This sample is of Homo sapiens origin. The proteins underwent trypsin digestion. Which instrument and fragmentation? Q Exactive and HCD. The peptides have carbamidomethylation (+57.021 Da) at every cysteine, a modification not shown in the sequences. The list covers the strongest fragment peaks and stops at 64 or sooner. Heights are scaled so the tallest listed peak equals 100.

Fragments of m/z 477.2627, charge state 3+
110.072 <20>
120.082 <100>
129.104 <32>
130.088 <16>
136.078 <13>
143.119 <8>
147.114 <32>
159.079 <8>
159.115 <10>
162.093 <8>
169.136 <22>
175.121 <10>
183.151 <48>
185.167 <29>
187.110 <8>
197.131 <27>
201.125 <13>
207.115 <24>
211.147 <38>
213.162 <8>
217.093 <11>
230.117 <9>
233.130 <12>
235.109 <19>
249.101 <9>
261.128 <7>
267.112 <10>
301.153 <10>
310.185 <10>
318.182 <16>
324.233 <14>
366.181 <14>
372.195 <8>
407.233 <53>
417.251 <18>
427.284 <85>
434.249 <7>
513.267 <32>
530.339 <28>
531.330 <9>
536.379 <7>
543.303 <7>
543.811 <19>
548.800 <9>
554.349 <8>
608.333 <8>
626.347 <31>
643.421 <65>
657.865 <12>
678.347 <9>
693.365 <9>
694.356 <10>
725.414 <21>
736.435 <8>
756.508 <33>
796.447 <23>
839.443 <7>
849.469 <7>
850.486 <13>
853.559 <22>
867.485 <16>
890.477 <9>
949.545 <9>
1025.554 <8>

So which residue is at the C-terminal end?
Arginine, i.e. R.

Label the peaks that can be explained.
{"110.072": "H immonium", "120.082": "F immonium", "175.121": "y1", "207.115": "a2", "230.117": "int. ASA", "235.109": "b2", "301.153": "int. ASAA", "434.249": "y8 2+", "548.800": "y11 2+", "608.333": "y5-H2O", "626.347": "y5", "725.414": "y6", "796.447": "y7", "849.469": "y8-H2O", "867.485": "y8", "1025.554": "y10"}

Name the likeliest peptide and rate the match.
FSVASAAAVLSHNR
Reliability: 99%

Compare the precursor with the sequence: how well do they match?
+13.2 ppm, based on a calculated m/z of 477.2564.